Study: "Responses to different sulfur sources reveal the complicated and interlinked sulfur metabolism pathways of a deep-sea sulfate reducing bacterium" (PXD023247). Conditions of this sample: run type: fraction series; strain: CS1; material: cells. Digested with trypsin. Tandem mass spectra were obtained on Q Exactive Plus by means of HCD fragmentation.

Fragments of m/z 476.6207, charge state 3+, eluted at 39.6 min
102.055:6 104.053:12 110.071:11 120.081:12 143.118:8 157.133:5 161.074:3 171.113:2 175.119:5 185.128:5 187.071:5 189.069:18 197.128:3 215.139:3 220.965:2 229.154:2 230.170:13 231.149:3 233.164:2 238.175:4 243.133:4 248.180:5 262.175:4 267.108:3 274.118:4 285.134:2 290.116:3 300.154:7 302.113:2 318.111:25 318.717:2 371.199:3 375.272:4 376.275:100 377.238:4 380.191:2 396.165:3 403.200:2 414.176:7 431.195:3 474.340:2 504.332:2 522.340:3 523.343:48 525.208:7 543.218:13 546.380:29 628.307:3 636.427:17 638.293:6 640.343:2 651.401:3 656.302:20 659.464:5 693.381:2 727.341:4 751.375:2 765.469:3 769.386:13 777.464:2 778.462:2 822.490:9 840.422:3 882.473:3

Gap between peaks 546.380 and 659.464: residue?
Difference 113.084, in line with leucine or isoleucine (L/I) (residue mass 113.084).

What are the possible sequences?
EFHELILAVK[TMT6plex]
Certainty: 99%

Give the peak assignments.
mz,ion
376.275,y1
238.175,y2 2+
546.380,y3
659.464,y4
414.176,b3
543.218,b4
656.302,b5
769.386,b6
882.473,b7
396.165,b3-H2O
525.208,b4-H2O
638.293,b5-H2O
751.375,b6-H2O
102.055,a1
628.307,a5
143.118,internal-AV-CO
157.133,internal-LA-CO
171.113,internal-AV
185.128,internal-LA
215.139,internal-EL-CO
243.133,internal-EL
267.108,internal-HE
285.134,internal-FH
380.191,internal-HEL
110.071,immonium H
120.081,immonium F
230.170,cleaved tag

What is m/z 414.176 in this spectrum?
The m/z 414.176 peak is b3, meaning the first 3 residues (EFH), charge 1+.

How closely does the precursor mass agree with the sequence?
m/z (calc) = 476.6202; error = +1.1 ppm.

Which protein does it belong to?
Gamma-glutamyl phosphate reductase (proA, A0ABX6NCR7), residues 317 to 326.

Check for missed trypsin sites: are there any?
Zero missed sites.